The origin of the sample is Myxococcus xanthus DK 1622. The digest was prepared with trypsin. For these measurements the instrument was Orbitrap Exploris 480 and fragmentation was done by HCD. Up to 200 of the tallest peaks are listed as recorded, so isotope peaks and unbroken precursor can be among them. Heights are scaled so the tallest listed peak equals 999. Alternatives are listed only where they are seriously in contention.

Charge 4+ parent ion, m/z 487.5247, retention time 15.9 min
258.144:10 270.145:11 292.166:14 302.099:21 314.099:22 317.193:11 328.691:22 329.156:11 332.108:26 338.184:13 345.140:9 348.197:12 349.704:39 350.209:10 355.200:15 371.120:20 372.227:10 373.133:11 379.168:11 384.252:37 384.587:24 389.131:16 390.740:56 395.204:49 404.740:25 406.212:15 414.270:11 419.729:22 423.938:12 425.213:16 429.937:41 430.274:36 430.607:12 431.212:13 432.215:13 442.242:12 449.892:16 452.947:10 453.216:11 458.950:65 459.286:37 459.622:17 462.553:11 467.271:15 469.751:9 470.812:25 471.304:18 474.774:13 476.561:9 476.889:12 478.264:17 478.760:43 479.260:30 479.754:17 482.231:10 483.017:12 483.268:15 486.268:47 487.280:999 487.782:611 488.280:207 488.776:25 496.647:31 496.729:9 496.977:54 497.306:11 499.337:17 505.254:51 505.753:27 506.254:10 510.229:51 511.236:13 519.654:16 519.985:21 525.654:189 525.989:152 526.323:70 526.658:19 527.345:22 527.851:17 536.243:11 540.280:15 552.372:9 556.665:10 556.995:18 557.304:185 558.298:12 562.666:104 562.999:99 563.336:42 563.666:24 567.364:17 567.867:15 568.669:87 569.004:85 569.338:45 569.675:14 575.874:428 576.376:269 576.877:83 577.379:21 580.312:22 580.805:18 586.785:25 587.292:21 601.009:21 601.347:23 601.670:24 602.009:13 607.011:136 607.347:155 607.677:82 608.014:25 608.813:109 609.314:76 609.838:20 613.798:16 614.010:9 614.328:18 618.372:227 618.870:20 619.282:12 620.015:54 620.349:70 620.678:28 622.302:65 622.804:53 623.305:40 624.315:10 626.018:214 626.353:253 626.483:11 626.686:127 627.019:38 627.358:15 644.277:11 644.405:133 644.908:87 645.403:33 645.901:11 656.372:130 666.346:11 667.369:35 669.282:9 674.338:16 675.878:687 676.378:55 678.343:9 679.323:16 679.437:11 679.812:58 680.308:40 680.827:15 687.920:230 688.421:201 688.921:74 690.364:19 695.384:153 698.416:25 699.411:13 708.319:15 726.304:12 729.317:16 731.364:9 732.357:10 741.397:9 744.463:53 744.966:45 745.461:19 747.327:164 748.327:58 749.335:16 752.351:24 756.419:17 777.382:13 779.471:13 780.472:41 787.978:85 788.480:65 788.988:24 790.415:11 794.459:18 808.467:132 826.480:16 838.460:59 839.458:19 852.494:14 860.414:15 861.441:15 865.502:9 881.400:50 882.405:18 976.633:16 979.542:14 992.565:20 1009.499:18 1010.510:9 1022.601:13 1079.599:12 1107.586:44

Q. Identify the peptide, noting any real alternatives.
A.
1. AGDESLSHPLLTARPVKR (99%)

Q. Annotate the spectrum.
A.
499.337,y4
527.345,y9++
575.874,y10++
384.252,y10+++
644.405,y11++
429.937,y11+++
687.920,y12++
458.950,y12+++
744.463,y13++
496.647,y13+++
787.978,y14++
525.654,y14+++
852.494,y15++
568.669,y15+++
607.011,y16+++
626.018,y17+++
373.133,b4
567.364,y10-NH3++
779.471,y14-NH3++
345.140,a4
483.017,prec-H2O++++
483.268,prec-NH3++++
302.099,GDE internal
314.099,DES-H2O internal
332.108,DES internal
389.131,GDES internal
425.213,SLSH internal
384.587,y10+++ M+1
430.274,y11+++ M+1
430.607,y11+++ M+2
459.286,y12+++ M+1
459.622,y12+++ M+2
496.977,y13+++ M+1
525.989,y14+++ M+1
526.323,y14+++ M+2
526.658,y14+++ M+3
527.851,y9++ M+1
567.867,y10-NH3++ M+1
569.004,y15+++ M+1
569.338,y15+++ M+2
569.675,y15+++ M+3
576.376,y10++ M+1
576.877,y10++ M+2
577.379,y10++ M+3
607.347,y16+++ M+1
607.677,y16+++ M+2
608.014,y16+++ M+3
626.353,y17+++ M+1
626.686,y17+++ M+2
627.019,y17+++ M+3
644.908,y11++ M+1
645.403,y11++ M+2
645.901,y11++ M+3
688.421,y12++ M+1
688.921,y12++ M+2
744.966,y13++ M+1
745.461,y13++ M+2
788.480,y14++ M+1
788.988,y14++ M+2
Likely co-fragmented peptide: TDAYKEELDGYR (3+, m/z 487.23): y2 338.184, y3 395.204, y4 510.229, b6 708.319, y7 881.400, y8 1009.499